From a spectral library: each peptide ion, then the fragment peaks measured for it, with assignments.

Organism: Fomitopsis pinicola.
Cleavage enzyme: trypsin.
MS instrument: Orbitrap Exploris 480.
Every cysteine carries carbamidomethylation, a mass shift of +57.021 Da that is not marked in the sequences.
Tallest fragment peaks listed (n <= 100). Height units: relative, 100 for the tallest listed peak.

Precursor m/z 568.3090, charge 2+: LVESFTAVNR
[120.081,35%] Imm-F
[129.102,51%]
[131.082,20%]
[136.076,26%]
[147.113,21%]
[159.077,19%]
[175.119,31%] y1
[183.112,13%]
[183.149,14%]
[185.165,41%] a2
[200.140,35%]
[213.160,23%] b2
[226.538,100%]
[226.570,50%]
[269.017,11%]
[397.257,12%]
[485.249,21%]
[496.712,16%]
[502.063,11%]
[560.319,13%] y5
[598.333,13%]
[651.313,26%]
[685.374,24%]
[707.386,13%] y6
[713.801,13%]
[794.422,16%] y7
[923.460,39%] y8
[960.461,28%]
[995.567,13%]
[1029.328,14%]
[1031.501,46%]
How sure: almost certain, 99%

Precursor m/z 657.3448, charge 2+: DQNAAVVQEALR
[120.081,15%]
[129.102,7%]
[133.061,21%]
[148.594,6%]
[158.092,10%] y1-NH3
[173.128,5%]
[175.119,100%] y1
[185.128,6%] int AL
[186.087,11%] int NA
[199.071,6%]
[217.081,15%]
[219.148,10%]
[226.543,49%]
[226.573,13%]
[227.068,8%] b2-NH3
[227.176,8%]
[244.093,29%] b2
[247.145,13%]
[258.123,50%]
[271.176,28%] y2-NH3
[288.202,11%] y2
[312.155,20%]
[330.165,9%]
[358.134,11%] b3
[371.207,42%]
[384.259,17%]
[429.174,11%] b4
[429.244,8%]
[442.535,7%]
[484.296,7%]
[566.309,11%]
[616.342,15%] y5
[623.353,6%]
[624.346,11%]
[640.390,6%]
[641.377,42%]
[643.359,6%]
[715.410,46%] y6
[765.411,7%]
[766.414,19%]
[814.481,43%] y7
[837.463,24%]
[885.515,47%] y8
[956.560,21%] y9
[957.547,6%]
[966.511,8%]
[984.533,25%]
[985.517,9%]
[1065.590,7%]
[1070.596,30%] y10
[1071.581,12%]
[1171.504,6%]
How sure: almost certain, 99%